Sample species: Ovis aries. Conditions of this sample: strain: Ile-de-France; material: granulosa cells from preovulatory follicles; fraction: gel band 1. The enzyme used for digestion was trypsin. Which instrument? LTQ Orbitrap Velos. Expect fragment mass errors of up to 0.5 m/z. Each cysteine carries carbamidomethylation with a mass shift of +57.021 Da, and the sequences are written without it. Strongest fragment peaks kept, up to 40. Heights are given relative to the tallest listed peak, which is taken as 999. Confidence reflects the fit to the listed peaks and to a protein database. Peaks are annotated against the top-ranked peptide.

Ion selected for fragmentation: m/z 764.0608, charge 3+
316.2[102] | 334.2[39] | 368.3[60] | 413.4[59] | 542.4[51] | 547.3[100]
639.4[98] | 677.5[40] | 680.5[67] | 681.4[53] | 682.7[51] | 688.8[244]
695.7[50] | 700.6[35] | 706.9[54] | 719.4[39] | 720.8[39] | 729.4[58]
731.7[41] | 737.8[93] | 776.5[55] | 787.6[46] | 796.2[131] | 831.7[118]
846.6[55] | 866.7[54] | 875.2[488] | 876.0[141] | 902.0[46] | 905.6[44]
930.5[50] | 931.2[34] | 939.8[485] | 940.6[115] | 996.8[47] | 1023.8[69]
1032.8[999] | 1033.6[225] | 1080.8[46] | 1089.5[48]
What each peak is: {"547.3": "y4", "776.5": "y6", "905.6": "y7", "639.4": "y10²⁺", "796.2": "y13²⁺", "831.7": "y14²⁺", "875.2": "y15²⁺", "939.8": "y16²⁺", "1032.8": "y17²⁺", "688.8": "y17³⁺", "413.4": "b3", "542.4": "b4", "700.6": "b6"}
Top hit: ILWESASLLRSEETKENER
Estimated confidence: almost certain, 99%
Modifications: none
Chemical formula: C98H160N28O35
Monoisotopic mass: 2289.1601 Da
Intensity explained: 62%
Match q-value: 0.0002
Measured neutral mass: 2289.161 Da